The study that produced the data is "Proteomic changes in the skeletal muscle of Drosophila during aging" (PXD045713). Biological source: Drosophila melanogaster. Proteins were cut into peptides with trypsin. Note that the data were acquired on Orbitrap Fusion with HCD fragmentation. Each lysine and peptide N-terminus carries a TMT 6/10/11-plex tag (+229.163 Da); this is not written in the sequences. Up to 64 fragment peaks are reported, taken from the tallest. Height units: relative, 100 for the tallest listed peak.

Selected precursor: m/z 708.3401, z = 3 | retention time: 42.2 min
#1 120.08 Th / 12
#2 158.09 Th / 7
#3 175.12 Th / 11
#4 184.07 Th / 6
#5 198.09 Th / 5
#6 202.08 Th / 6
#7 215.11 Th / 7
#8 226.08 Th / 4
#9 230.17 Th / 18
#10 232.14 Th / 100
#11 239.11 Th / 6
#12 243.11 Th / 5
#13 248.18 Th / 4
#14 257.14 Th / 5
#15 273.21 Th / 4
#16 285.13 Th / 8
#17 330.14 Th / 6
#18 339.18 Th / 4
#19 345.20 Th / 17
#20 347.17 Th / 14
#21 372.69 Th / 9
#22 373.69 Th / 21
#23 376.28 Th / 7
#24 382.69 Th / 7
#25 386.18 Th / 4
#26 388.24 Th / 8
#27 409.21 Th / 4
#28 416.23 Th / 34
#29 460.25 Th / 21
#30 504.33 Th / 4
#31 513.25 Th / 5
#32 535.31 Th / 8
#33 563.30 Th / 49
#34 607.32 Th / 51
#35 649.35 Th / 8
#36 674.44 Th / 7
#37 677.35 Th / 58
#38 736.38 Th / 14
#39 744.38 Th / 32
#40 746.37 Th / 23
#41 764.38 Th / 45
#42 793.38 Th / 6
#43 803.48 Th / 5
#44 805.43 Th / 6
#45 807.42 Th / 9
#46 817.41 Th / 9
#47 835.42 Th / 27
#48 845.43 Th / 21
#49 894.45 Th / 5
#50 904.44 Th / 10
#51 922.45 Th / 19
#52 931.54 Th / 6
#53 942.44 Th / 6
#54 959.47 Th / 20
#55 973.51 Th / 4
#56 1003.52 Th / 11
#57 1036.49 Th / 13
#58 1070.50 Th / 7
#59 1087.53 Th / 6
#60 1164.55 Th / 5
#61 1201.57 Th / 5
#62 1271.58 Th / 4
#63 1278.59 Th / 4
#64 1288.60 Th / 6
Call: DAFNSASNQNTHFLDGR, 0.99
PTMs: only the fixed ones
Chemical formula: C87[13C]4H136N27[15N]O31
Calculated monoisotopic mass: 2122.0031 Da
Share of listed intensity explained: 88%
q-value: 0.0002
Measured neutral mass: 2121.998 Da
Order not shown by the fragments: none
Peaks accounted for:
| m/z | ion |
|---|---|
| 232.14 | y2 |
| 677.35 | b4 |
| 607.32 | y5 |
| 563.30 | b3 |
| 764.38 | b5 |
| 416.23 | b2 |
| 744.38 | y6 |
| 835.42 | b6 |
| 746.37 | b5-H2O |
| 845.43 | y7 |
| 460.25 | y4 |
| 959.47 | y8 |
| 922.45 | b7 |
| 230.17 | intact tag |
| 345.20 | b1 |
| 736.38 | a5 |
| 347.17 | y3 |
| 1036.49 | b8 |
| 120.08 | F immonium |
| 175.12 | y1 |
| 904.44 | b7-H2O |
| 807.42 | a6 |
| 372.69 | y6(2+) |
| 817.41 | b6-H2O |
| 535.31 | a3 |
| 285.13 | internal HF |
| 649.35 | a4 |
| 388.24 | a2 |
| 215.11 | y2-NH3 |
| 1070.50 | y9-NH3 |
| 158.09 | y1-NH3 |
| 1288.60 | y11 |
| 1087.53 | y9 |
| 942.44 | y8-NH3 |
| 202.08 | internal NS |
| 330.14 | y3-NH3 |
| 184.07 | internal NS-H2O |
| 239.11 | internal TH |
| 513.25 | internal HFLD |
| 257.14 | internal HF-CO |
| 243.11 | internal NQ |
| 1201.57 | y10 |
| 1164.55 | b9 |
| 894.45 | a7 |
| 1271.58 | y11-NH3 |
| 1278.59 | b10 |
| 386.18 | internal THF |